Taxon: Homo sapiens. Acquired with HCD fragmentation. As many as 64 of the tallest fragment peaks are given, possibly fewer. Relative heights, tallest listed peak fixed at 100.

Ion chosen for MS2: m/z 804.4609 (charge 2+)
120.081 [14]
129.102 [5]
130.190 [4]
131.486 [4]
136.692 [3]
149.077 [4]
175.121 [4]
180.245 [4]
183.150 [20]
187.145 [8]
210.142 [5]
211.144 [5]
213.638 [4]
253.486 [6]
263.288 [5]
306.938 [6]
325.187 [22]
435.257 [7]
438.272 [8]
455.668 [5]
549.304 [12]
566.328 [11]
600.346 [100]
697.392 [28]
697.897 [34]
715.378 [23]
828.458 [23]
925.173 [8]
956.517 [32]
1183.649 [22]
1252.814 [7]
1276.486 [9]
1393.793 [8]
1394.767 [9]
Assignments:
175.121	y1 +R
600.346	y5
715.378	y6 +D
828.458	y7 +I
956.517	y8 +Q
1183.649	y10 +NL
1393.793	y12 +PL
697.392	y12(2+)
187.145	a2
183.150	internal-PL-28
211.144	internal-PL
325.187	internal-PLN
438.272	internal-PLNL
566.328	internal-PLNLQ
697.897	y12(2+) iso1
Sequences that fit: {"LTPLNLQIDPSIQR": "very strong, 99%"}
Mods: none | Monoisotopic mass: 1606.9043 Da | Precursor error: +1.9 ppm | Cleavages seen: 7 of 13 | Protein: Keratin, type II cytoskeletal 5 (KRT5, P13647) | Residues: 150-163 | Protein's organism: Homo sapiens | Order taken from the database: L1-T2, P3-L4, N5-L6, P10-Q13